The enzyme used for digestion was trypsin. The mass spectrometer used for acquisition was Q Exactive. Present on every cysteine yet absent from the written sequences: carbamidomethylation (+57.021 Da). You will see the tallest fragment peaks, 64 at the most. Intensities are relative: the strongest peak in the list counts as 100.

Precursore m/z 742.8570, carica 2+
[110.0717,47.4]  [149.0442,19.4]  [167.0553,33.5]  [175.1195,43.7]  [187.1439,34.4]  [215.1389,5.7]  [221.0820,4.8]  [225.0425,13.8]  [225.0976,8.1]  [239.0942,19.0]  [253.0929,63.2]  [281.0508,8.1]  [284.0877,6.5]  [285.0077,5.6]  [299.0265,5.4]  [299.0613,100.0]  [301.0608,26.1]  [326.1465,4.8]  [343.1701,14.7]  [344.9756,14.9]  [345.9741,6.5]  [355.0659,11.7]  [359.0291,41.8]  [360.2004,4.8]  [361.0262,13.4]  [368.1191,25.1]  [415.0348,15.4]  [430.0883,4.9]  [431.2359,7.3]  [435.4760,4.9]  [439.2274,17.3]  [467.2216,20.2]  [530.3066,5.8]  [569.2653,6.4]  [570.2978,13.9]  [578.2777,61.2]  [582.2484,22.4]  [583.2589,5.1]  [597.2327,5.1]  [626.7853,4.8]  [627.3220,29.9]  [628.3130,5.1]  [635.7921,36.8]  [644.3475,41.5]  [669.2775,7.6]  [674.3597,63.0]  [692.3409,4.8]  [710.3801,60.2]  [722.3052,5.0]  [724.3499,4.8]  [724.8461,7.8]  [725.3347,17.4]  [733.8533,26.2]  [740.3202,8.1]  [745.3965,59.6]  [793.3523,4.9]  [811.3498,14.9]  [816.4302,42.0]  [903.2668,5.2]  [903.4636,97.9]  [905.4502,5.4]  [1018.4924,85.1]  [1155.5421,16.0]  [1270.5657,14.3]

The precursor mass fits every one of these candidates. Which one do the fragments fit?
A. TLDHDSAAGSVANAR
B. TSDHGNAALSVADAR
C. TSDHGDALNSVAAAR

Choice A (TLDHDSAAGSVANAR). Matching b and y ions: 20 for A, 2 for B and 2 for C.

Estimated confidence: very strong, 99%
Peak labels: 110.0717 is Imm-H, 175.1195 is y1, 187.1439 is a2, 215.1389 is b2, 225.0976 is int(DH-CO), 253.0929 is int(DH), 343.1701 is y3-NH3, 360.2004 is y3, 368.1191 is int(DHD), 431.2359 is y4, 439.2274 is a4, 467.2216 is b4, 530.3066 is y5, 569.2653 is y12-H2O++, 578.2777 is y12++, 582.2484 is b5, 626.7853 is y13-H2O++, 635.7921 is y13++, 669.2775 is b6, 674.3597 is y7, 692.3409 is y14++, 722.3052 is b7-H2O, 733.8533 is precursor-H2O++, 740.3202 is b7, 745.3965 is y8, 793.3523 is b8-H2O, 811.3498 is b8, 816.4302 is y9, 903.4636 is y10, 1018.4924 is y11, 1155.5421 is y12, 1270.5657 is y13